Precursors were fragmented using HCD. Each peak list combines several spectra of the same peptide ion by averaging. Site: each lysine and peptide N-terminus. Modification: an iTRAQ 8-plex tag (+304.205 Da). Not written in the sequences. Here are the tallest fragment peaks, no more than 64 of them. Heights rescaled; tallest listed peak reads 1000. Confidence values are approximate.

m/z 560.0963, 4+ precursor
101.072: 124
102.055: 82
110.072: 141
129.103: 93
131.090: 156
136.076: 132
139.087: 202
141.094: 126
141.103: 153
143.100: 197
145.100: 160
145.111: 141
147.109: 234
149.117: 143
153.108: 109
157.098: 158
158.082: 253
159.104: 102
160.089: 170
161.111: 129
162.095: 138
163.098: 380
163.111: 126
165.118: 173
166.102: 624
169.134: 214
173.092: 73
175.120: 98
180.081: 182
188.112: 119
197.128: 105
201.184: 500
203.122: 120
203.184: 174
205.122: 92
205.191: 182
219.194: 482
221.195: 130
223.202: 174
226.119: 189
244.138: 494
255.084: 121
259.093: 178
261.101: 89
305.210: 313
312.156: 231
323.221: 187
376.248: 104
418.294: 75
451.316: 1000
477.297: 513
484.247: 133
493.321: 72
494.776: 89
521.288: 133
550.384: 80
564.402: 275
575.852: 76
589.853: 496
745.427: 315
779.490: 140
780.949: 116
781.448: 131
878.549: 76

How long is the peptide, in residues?
It has 12 residues.

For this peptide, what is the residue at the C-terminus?
The residue is lysine (K).

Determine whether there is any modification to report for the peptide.
Yes, the peptide bears deamidation on N8.

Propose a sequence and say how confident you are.
TDKPQPVN[Deamidated]ALLK
Est. probability: 99%

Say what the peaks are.
imm Q: 101.072
whole tag: 305.210
internal PVN[Deamidated]: 312.156
y1+: 451.316
b3++: 477.297
b2+: 521.288
y2+: 564.402
b5++: 589.853
b8++: 745.427
b9++: 780.949
b9++ iso1: 781.448

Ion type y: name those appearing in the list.
y1 and y2.

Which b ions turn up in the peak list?
b2, b3, b5, b8 and b9.